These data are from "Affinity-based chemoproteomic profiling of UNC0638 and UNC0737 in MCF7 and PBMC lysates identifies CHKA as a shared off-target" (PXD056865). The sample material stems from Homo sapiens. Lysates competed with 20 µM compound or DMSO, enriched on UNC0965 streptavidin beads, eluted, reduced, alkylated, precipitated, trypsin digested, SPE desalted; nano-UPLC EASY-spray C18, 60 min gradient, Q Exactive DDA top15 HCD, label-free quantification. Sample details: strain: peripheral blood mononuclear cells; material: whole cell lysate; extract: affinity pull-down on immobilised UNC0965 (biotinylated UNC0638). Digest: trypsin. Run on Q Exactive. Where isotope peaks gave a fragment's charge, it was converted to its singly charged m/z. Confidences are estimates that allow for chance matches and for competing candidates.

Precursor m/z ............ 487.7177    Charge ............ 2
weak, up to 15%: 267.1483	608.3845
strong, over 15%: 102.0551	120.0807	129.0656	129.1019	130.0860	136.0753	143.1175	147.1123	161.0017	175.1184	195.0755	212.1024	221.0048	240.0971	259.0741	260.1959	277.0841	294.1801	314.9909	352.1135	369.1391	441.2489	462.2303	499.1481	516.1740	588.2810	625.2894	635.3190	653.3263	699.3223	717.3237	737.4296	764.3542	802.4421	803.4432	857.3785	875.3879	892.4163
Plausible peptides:
* EQEM[Oxidation]FFK | 0.99
PTMs: oxidation on M4 | Molecular formula: C44H63N9O14S | Calculated mass: 973.4215 Da | Share of listed intensity explained: 46% | Bond coverage: 5 of 6 | Protein: Serine/threonine-protein kinase 10 (STK10, O94804) | Location: 934-940 | Species: Homo sapiens | Order not shown by the fragments: E1-Q2
Fragment annotation:
a1	102.06
immonium F	120.08
y1-H2O	129.10
y1-NH3	130.09
y1	147.11
b2-H2O	240.10
y2	294.18
b3-H2O	369.14
y3	441.25
b4-H2O	516.17
y4	588.28
y5-CH4SO	653.33
y5-H2O	699.32
y5	717.32